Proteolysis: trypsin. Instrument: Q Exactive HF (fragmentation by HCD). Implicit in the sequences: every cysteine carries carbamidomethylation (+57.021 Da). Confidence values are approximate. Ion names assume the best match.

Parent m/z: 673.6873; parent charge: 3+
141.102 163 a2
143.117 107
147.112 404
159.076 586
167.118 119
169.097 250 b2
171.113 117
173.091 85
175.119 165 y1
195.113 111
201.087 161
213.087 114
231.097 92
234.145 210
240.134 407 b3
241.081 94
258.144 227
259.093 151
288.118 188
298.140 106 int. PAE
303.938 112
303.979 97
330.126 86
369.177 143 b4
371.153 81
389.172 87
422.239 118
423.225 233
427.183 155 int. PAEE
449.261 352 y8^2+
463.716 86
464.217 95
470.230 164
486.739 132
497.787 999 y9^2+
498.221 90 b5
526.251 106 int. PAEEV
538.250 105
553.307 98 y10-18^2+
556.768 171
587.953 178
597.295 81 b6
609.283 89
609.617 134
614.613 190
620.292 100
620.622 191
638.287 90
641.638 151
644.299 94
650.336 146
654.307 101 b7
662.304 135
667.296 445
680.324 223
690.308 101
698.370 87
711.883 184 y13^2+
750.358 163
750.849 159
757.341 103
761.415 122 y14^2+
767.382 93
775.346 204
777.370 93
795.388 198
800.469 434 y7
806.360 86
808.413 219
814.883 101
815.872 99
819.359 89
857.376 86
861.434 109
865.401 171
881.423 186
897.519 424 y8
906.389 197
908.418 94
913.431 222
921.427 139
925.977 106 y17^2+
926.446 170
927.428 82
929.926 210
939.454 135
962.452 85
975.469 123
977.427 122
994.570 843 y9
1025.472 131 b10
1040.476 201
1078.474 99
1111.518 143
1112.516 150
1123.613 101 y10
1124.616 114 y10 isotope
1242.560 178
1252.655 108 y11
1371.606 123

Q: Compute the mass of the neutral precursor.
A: That works out to 2018.040 Da: (m/z − 1.00728) × 3.

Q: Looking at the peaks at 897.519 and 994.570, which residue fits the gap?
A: Between the peaks lies a gap of 97.051, matching proline (P), for which the residue mass is 97.053.

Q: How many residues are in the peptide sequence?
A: Length: 19 residues.

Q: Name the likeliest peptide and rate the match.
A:
* APAEEVGIEEPPPTKVAER, probability 99%
Likely also present: SAETEKEMANMKEDFEK, charge 3, m/z 672.97; its peaks: y1 (147.112), b2 (159.076), b3 (288.118), y3 (423.225), y4 (538.250), y5 (667.296), b7 (775.346), y6 (795.388), b8 (906.389), b9 (977.427), y8 (1040.476)